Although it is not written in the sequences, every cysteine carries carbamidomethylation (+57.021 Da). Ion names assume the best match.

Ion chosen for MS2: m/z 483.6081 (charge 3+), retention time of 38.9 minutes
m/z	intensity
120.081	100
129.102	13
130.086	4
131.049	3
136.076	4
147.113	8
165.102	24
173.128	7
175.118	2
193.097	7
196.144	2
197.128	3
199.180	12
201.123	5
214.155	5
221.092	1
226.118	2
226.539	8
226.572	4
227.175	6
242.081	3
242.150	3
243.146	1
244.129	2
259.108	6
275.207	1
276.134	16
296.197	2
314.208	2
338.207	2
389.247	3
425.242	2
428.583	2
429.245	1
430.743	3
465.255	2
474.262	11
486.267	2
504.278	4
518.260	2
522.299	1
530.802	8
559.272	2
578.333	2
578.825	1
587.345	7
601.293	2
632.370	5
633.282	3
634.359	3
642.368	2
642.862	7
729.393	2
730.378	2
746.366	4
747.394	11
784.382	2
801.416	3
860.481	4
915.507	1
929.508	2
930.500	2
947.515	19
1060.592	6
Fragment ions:
147.113,y1
275.207,y2
389.247,y3
504.278,y4
632.370,y5
747.394,y6
860.481,y7
430.743,y7^2+
947.515,y8
474.262,y8^2+
1060.592,y9
530.802,y9^2+
587.345,y10^2+
276.134,b2
129.102,y1-H2O
130.086,y1-NH3
486.267,y4-H2O
244.129,y4-NH3^2+
729.393,y6-H2O
730.378,y6-NH3
929.508,y8-H2O
930.500,y8-NH3
465.255,y8-H2O^2+
578.333,y10-H2O^2+
578.825,y10-NH3^2+
642.368,y11-H2O^2+
259.108,b2-NH3
173.128,int LS-CO
199.180,int IL-CO
201.123,int LS
214.155,int QI-CO
227.175,int IL
242.150,int QI
243.146,int NK
296.197,int ILS-H2O
314.208,int ILS
120.081,Imm-F
Candidates:
#1 FQILSIDKDNKK [low]
#2 FQIISIDKDNKK [low]
I/L variants: identical fragment masses.
Precursor neutral mass: 1447.802 Da

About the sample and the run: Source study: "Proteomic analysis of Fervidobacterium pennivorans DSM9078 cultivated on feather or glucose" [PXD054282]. The sample under study is from Fervidobacterium pennivorans DSM 9078. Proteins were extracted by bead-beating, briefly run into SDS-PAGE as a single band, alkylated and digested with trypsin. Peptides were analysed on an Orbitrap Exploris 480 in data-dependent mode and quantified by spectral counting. The sample: strain: DSM 9078; genome: CP003260. Proteins were subjected to digestion with trypsin. Instrument used: Orbitrap Exploris 480.